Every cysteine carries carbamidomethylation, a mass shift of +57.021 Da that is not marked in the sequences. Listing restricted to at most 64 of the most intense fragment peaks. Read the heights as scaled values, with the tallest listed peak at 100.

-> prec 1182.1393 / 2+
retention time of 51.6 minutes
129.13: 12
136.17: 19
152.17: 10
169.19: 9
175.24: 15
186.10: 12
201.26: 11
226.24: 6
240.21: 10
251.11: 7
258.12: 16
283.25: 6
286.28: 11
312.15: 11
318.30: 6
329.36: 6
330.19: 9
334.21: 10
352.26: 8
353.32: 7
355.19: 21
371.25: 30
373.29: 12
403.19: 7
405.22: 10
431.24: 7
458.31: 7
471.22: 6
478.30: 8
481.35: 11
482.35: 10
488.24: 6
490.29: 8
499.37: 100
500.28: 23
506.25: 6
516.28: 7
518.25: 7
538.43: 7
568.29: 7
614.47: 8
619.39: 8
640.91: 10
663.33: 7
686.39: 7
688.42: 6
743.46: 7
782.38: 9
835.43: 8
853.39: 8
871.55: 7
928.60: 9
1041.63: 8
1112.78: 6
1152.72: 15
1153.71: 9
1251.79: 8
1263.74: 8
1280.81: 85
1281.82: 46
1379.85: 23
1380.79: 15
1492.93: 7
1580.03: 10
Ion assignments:
m/z 499.37: y4
m/z 614.47: y5 +D
m/z 743.46: y6 +E
m/z 928.60: y8 +GK
m/z 1041.63: y9 +L
m/z 1112.78: y10 +A
m/z 1280.81: y12 +PA
m/z 640.91: y12^2
m/z 1379.85: y13 +V
m/z 1580.03: y15 +SI
m/z 373.29: b4
m/z 1251.79: b12
m/z 129.13: y1-18
m/z 481.35: y4-18
m/z 1263.74: y12-17
m/z 355.19: b4-18
m/z 518.25: b5-18
m/z 619.39: b6-18
m/z 853.39: b8-18
m/z 258.12: a3
m/z 1152.72: a11
m/z 286.28: b3 or y2-17
m/z 136.17: imm. Y
m/z 500.28: y4 iso1
m/z 1281.82: y12 iso1
m/z 1380.79: y13 iso1
Candidates, best first:
  DGISYTFSIVPAALGKEDPVRK, 99%
Modifications: none | Formula: C107H171N27O33 | Precursor mass error: +4.6 ppm | Intensity explained: 61% | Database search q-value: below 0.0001 | Protein: PFL-like enzyme TdcE (tdcE, P42632) | Protein positions: 666-687 | Protein's organism: Escherichia coli | Residues the ladder does not order: D1-S4, Y5-F7, S8-I9, P11-A12, G15-K16, P19-K22

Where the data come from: The sample was obtained from Escherichia coli. Sample details: material: cell pellet; medium: Mueller-Hinton II broth; time: overnight culture. The protein sample was treated with trypsin for digestion. Which instrument and fragmentation? Orbitrap Fusion Lumos and HCD. The fragment scans are low resolution (about ±0.5 m/z).